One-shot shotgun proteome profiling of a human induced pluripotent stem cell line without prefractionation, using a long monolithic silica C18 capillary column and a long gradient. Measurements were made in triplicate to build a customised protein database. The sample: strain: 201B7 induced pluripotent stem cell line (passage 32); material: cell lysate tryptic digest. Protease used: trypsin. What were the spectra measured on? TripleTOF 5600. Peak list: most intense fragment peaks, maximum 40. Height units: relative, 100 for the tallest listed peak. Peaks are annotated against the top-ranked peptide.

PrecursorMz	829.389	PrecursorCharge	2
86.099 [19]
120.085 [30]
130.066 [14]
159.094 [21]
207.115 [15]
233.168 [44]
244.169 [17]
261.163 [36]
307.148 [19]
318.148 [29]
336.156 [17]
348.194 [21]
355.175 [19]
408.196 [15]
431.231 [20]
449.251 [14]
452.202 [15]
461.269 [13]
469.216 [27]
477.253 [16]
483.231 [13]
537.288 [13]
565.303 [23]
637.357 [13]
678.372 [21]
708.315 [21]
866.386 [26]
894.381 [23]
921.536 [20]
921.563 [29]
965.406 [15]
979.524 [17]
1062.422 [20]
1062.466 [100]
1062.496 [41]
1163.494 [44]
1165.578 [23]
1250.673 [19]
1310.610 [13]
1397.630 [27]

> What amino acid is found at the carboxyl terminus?
Lysine, i.e. K.

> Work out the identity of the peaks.
307.148 = y2 +C(cam)K | 408.196 = y3 +T | 708.315 = y5 +NW | 894.381 = y6 +W | 483.231 = y7²⁺ +A | 1062.496 = y8 +P | 1310.610 = y10 +FT | 1397.630 = y11 +S | 261.163 = b2 +LF | 348.194 = b3 +S | 477.253 = b4-H2O | 233.168 = a2 | 318.148 = internal SFT-H2O | 336.156 = internal SFT | 86.099 = L/I immonium | 120.085 = F immonium | 159.094 = W immonium

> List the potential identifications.
LFSFTPAWNWTC(cam)K (confidence 0.99)